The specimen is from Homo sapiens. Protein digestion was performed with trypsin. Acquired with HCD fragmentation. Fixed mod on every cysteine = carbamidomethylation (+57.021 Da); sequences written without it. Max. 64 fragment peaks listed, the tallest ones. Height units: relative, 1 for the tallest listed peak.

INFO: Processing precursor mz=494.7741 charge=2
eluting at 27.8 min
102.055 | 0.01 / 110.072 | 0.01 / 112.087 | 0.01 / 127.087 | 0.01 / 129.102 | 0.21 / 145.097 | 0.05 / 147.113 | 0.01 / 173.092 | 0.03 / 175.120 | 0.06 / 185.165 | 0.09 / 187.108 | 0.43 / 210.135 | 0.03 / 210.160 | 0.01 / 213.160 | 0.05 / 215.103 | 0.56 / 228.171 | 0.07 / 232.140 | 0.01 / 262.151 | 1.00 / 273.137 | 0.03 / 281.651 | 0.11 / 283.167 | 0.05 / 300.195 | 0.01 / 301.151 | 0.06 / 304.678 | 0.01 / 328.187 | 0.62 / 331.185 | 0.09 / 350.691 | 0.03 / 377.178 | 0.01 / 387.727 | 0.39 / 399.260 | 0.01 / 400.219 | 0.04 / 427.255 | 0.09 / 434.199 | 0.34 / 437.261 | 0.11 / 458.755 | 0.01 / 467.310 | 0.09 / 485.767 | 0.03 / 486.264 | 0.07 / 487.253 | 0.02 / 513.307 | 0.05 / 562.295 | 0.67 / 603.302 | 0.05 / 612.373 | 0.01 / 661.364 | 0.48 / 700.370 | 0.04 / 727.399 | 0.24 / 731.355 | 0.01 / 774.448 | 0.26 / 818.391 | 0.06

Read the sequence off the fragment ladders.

The precursor's neutral mass is 987.534 Da, given m/z 494.7741 and charge 2+.

Starting from water plus a proton (19.018), the y series reads from the C-terminus:
y1 175.120: +156.102 = R
y2 262.151: +87.031 = S
y3 377.178: +115.027 = D
y4 434.199: +57.021 = G
y5 562.295: +128.096 = K
y6 661.364: +99.069 = V
y7 774.448: +113.084 = L/I
Remainder from the last y ion to MH+: 214.09 = possibly D + V (order not shown)

From the N-terminus, the b series, with one proton (1.007) as its origin:
b2 215.103: +214.096 = possibly D + V (order not shown)
b3 328.187: +113.084 = L/I
b4 427.255: +99.068 = V
b6 612.373: +185.118 = possibly G + K (order not shown)
b7 727.399: +115.026 = D
From the final b ion to the whole peptide (MH+ minus water): 243.13 = possibly D + K, or R + S (order not shown)

Reading, N- to C-terminus: {214.096}LVKGDSR (unresolved stretches are given as masses). L stands for leucine or isoleucine, which have the same mass.

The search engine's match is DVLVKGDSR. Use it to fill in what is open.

The gap of 214.096 is DV, calculated 214.095.
The whole peptide comes to 987.535 Da, against 987.534 measured.

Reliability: 99%
Labelled peaks: 175.120 = y1 | 262.151 = y2 | 377.178 = y3 | 434.199 = y4 | 562.295 = y5 | 281.651 = y5^2 | 661.364 = y6 | 331.185 = y6^2 | 774.448 = y7 | 387.727 = y7^2 | 437.261 = y8^2 | 215.103 = b2 | 328.187 = b3 | 427.255 = b4 | 612.373 = b6 | 727.399 = b7 | 273.137 = y5-17^2 | 187.108 = a2 | 300.195 = a3 | 399.260 = a4 | 485.767 = prec-18^2 | 486.264 = prec-17^2 | 185.165 = internal VL-28 | 213.160 = internal VL | 228.171 = internal VK | 301.151 = internal KGD | 400.219 = internal VKGD | 112.087 = imm(R-17)